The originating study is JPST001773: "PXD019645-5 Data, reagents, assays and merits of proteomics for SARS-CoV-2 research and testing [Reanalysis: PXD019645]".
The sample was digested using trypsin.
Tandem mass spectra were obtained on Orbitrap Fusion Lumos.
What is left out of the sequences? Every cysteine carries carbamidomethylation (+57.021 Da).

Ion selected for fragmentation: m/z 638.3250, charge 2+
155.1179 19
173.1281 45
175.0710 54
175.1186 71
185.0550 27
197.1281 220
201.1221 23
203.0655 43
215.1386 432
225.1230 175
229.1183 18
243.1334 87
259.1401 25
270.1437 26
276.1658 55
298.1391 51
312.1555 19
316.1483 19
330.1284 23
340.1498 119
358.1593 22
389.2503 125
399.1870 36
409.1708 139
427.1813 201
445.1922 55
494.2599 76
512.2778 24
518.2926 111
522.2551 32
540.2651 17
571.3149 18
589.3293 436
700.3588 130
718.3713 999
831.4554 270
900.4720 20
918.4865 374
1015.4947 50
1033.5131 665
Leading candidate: ELDSIEAELTR (firm)
Modified residues: none; Molecular formula: C53H90N14O22; Calculated monoisotopic mass: 1274.6354 Da; Share of listed intensity explained: 89%; Precursor neutral mass: 1274.635 Da
Interpreted peaks: {"y1+ +R": 175.1186, "y2+ +T": 276.1658, "y3+ +L": 389.2503, "y4+ +E": 518.2926, "y5+ +A": 589.3293, "y6+ +E": 718.3713, "y7+ +I": 831.4554, "y8+ +S": 918.4865, "y9+ +D": 1033.5131, "b2+ +EL": 243.1334, "b3+ +D": 358.1593, "b4+ +S": 445.1922, "y2-NH3+": 259.1401, "y5-H2O+": 571.3149, "y6-H2O+": 700.3588, "y8-H2O+": 900.4720, "y9-H2O+": 1015.4947, "b2-H2O+": 225.1230, "b3-H2O+": 340.1498, "b4-H2O+": 427.1813, "b5-H2O+": 540.2651, "a2+": 215.1386, "SI-CO internal": 173.1281, "DS-CO internal": 175.0710, "DS-H2O internal": 185.0550, "SI internal": 201.1221, "DS internal": 203.0655, "LD internal": 229.1183, "LDS-H2O internal": 298.1391, "LDS internal": 316.1483, "EAE internal": 330.1284}